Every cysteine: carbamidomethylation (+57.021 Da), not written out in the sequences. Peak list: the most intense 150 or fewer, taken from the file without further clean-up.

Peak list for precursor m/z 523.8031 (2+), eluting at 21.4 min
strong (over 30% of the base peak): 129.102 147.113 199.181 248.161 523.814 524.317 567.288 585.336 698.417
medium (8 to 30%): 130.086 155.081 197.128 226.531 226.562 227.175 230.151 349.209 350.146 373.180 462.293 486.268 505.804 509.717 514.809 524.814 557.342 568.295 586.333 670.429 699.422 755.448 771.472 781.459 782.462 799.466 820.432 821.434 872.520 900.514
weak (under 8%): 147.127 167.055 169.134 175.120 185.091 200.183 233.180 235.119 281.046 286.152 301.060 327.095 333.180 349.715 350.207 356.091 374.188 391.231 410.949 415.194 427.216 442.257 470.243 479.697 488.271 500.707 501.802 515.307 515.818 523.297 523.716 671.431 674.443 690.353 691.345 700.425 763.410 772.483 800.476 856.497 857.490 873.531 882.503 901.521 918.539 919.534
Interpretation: LLGPVPHDAK
Confidence: 0.99
Modified residues: none
Elemental formula: C48H79N13O13
Calculated monoisotopic mass: 1045.5920 Da
Matched intensity: 24%
Bonds covered: 5 of 9
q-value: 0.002
Measured neutral mass: 1045.592 Da
Residues the ladder does not order: P4-V5, P6-H7, D8-A9
Identified fragments: 129.10 -> y1-18; 130.09 -> y1-17; 147.11 -> y1; 199.18 -> a2; 200.18 -> a2 13C; 227.18 -> b2; 333.18 -> y3; 350.15 -> int PHD; 567.29 -> y5; 568.30 -> y5 13C; 763.41 -> y7; 820.43 -> y8; 821.43 -> y8 13C

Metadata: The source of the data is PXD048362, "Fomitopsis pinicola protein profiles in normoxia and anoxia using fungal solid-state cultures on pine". The material is from Fomitopsis pinicola. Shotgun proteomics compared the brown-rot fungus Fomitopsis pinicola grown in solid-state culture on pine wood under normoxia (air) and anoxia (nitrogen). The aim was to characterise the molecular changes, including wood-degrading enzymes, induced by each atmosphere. enzyme=trypsin. Run on Orbitrap Exploris 480.